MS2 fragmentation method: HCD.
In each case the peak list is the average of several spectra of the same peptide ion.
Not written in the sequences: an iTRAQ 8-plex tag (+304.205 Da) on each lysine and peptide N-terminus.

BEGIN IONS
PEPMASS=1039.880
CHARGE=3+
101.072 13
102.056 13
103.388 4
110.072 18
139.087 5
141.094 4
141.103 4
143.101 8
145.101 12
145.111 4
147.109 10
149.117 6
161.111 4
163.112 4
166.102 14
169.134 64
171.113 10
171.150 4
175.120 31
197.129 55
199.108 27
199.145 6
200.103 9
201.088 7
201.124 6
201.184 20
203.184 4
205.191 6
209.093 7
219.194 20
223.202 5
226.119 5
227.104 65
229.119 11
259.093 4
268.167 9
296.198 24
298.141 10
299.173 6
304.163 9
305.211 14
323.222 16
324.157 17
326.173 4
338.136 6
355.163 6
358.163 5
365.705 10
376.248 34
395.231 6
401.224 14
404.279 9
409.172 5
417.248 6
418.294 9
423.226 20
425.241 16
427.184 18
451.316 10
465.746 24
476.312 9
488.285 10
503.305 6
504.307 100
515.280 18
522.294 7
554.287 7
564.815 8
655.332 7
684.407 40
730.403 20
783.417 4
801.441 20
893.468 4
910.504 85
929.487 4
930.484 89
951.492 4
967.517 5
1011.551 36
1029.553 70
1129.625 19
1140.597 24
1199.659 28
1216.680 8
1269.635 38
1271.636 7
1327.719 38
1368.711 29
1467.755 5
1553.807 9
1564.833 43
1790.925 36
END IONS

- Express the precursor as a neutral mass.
  In daltons, 3116.618, from (m/z − 1.00728) × 3.

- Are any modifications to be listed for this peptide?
  No.

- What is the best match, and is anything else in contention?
  AQPEAEVVAQPEPVVEETPEPVAIER (0.99)

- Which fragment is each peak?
  immonium Q 101.072 | immonium E 102.056 | internal PV-CO 169.134 | internal VA 171.113 | internal VV-CO 171.150 | y1+ 175.120 | internal PV 197.129 | internal TP 199.108 | internal VV 199.145 | internal AQ 200.103 | internal EA 201.088 | internal EV-CO 201.124 | internal PE-H2O 209.093 | internal QP 226.119 | internal PE 227.104 | internal EV 229.119 | internal EE 259.093 | internal PVA 268.167 | internal PVV 296.198 | internal PEA 298.141 | internal VAQ 299.173 | y2+ 304.163 | whole tag 305.211 | internal PEP 324.157 | internal EPV 326.173 | internal QPE 355.163 | internal VEE 358.163 | b1+ 376.248 | y3+ 417.248 | internal PEPV 423.226 | internal EPVV 425.241 | internal PEAE 427.184 | a2+ 476.312 | y4+ 488.285 | b2+ 504.307 | internal PEPVV 522.294 | internal PVVEE 554.287 | internal PVVEET 655.332 | y6+ 684.407 | b4+ 730.403 | b5+ 801.441 | y8-NH3+ 893.468 | y8+ 910.504 | b6+ 930.484 | y17-NH3++ 951.492 | y9+ 1011.551 | b7+ 1029.553 | y10+ 1140.597 | b9+ 1199.659 | y11+ 1269.635 | b10+ 1327.719 | y12+ 1368.711 | y13+ 1467.755 | b12+ 1553.807 | y14+ 1564.833 | y16+ 1790.925

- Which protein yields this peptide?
  Signal recognition particle receptor FtsY (ftsY, P10121), residues 84 to 109.

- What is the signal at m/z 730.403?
  m/z 730.403 corresponds to b4+, i.e. the first 4 residues (AQPE), charge 1+.